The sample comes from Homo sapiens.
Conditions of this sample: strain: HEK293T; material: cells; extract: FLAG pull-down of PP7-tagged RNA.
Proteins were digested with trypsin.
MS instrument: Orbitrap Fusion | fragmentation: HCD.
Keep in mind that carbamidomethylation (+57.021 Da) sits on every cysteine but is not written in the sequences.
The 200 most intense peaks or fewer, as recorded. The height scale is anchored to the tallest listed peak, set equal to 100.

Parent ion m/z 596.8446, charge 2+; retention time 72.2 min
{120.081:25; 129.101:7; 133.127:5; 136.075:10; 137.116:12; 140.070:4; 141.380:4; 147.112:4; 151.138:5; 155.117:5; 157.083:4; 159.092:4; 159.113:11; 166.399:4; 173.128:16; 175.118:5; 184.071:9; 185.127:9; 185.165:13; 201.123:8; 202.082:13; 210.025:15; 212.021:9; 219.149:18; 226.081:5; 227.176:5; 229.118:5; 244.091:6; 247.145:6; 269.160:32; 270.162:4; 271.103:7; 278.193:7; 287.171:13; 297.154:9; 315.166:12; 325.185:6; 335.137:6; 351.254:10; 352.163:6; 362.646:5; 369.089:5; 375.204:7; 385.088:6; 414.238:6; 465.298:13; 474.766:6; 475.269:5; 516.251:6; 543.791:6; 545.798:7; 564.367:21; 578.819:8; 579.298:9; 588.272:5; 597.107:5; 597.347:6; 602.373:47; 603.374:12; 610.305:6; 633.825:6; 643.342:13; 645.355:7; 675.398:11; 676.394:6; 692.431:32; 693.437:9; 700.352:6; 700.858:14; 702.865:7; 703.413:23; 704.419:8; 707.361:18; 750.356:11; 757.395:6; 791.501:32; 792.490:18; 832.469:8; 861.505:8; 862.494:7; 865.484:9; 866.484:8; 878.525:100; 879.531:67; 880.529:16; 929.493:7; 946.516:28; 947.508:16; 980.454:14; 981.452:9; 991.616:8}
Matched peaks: y1-H2O at 133.127, y1 at 151.138, b3-H2O at 184.071, b3 at 202.082, a4 at 287.171, b4-H2O at 297.154, b4 at 315.166, y3 at 351.254, internal SVQV at 414.238, y4 at 465.298, y5 at 564.367, y6-NH3 at 675.398, y6 at 692.431, y6 iso1 at 693.437, y7 at 791.501, y8-NH3 at 861.505, y8 at 878.525, y8 iso1 at 879.531, y8 iso2 at 880.529, y9 at 991.616
Potential peptides:
  GGSISVQVNSIK[Label:2H(4)] [99%]
Modifications: a SILAC label on K12; Calculated mass: 1191.6761 Da; Error: -1.2 ppm; Intensity explained: 37%; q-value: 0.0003; Order taken from the database: G1-S3, S10-I11